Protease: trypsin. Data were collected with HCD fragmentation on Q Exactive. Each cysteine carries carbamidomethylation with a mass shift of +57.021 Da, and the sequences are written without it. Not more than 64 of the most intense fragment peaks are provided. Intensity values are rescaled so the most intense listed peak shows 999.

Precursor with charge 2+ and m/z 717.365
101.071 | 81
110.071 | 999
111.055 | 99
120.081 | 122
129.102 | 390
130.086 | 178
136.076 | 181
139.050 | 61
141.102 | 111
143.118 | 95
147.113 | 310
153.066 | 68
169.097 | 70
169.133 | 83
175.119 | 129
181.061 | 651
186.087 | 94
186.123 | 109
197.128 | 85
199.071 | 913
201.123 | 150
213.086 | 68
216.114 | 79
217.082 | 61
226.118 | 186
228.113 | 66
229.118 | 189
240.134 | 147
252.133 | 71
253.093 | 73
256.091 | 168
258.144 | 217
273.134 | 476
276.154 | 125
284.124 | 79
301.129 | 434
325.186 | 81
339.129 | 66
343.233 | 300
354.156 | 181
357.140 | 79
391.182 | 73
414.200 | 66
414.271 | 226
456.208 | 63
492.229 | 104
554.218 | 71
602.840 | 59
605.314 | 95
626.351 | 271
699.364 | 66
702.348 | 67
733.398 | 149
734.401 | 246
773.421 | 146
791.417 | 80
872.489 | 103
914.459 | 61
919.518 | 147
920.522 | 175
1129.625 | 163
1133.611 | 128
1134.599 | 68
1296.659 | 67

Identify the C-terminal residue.
K = lysine.

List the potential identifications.
HYASAISVLTDEK (0.99)

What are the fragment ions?
110.071	imm. H
273.134	a2+
301.129	b2+
129.102	y1-H2O+
147.113	y1+
258.144	y2-H2O+
354.156	b3-H2O+
136.076	imm. Y
130.086	y1-NH3+
1133.611	y11+
276.154	y2+
492.229	y4+
605.314	y5+
791.417	y7+
391.182	y3+
1296.659	y12+

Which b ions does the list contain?
b2.

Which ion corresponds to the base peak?
The peak at m/z 110.071 is assigned to imm. H, which represents the immonium ion of histidine.

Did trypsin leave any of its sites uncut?
It has none.